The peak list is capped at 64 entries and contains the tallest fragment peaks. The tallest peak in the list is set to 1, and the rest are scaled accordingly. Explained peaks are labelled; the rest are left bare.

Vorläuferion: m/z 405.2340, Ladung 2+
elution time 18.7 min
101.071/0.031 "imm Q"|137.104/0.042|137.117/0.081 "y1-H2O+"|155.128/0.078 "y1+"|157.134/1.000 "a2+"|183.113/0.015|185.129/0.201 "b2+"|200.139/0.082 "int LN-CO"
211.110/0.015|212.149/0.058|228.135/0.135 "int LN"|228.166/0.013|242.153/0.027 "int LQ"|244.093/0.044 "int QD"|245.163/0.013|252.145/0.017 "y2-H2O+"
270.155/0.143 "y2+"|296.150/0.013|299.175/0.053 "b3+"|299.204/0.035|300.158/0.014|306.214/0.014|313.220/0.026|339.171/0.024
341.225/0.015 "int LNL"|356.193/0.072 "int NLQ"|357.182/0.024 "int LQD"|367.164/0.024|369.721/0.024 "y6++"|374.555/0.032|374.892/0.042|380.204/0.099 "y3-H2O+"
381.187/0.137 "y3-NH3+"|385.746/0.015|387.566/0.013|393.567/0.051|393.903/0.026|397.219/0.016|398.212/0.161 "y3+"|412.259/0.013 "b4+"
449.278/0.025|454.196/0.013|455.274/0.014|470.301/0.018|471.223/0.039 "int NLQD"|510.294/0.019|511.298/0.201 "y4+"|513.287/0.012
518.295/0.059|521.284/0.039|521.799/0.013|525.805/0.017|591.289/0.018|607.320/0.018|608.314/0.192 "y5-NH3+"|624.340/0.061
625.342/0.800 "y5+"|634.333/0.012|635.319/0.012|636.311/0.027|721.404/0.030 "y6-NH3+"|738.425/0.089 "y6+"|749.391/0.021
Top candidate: ALNLQDK[+8.0142]
Confidence: 99%
Alternative assignments: none
Molecular formula: C28[13C]6H60N8[15N]2O12; Explained intensity: 81%; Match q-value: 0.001; Protein: Large ribosomal subunit protein uL10 (rplJ, P0A7J5); Residues: 2-8

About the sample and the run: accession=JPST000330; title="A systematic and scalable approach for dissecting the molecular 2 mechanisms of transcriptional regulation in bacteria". The sample derives from Escherichia coli. Cleaved with trypsin. The spectra come from LTQ Orbitrap Elite, and fragmentation was by HCD.